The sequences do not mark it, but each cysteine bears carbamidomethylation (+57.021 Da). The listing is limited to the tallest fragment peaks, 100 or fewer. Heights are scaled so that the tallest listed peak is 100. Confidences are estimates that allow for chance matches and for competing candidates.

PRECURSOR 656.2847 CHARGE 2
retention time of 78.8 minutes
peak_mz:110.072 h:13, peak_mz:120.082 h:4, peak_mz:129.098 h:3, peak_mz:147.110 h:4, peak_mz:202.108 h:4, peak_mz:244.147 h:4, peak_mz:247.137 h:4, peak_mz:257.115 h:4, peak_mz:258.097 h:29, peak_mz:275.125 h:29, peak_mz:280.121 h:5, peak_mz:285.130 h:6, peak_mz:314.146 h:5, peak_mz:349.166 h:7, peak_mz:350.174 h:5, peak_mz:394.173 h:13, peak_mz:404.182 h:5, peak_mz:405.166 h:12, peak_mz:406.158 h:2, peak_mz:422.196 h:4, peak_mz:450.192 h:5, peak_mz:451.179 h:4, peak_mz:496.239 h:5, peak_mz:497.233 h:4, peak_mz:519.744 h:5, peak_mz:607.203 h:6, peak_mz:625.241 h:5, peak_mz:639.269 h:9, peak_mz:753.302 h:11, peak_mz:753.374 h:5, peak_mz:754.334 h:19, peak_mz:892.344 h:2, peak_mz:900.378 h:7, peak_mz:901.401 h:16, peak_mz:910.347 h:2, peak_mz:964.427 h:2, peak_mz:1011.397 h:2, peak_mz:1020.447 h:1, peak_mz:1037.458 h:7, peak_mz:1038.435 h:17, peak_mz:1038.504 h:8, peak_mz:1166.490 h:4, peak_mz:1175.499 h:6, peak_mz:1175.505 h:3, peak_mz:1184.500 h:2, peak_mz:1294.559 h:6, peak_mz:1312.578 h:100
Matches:
- HHHFPCFSDK, probability 0.99
Mods: only the fixed ones
Elemental formula: C59H78N18O15S
Calculated monoisotopic mass: 1310.5615 Da
Error: -5.0 ppm
Cleavages seen: 6 of 9
Specificity: one end was not made by the enzyme
Ions assigned: 110.072 is immonium H, 120.082 is immonium F, 147.110 is y1, 257.115 is b2-H2O, 275.125 is b2, 349.166 is y3, 394.173 is b3-H2O, 496.239 is y4, 753.302 is y6, 900.378 is y7, 1037.458 is y8

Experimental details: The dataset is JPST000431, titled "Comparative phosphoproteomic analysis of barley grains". Experimental condition: organism: Hordeum vulgare; material: seed embryo; extract: phosphopeptide enrichment (HAMMOC). The digestion used trypsin. MS/MS acquired on TripleTOF 5600.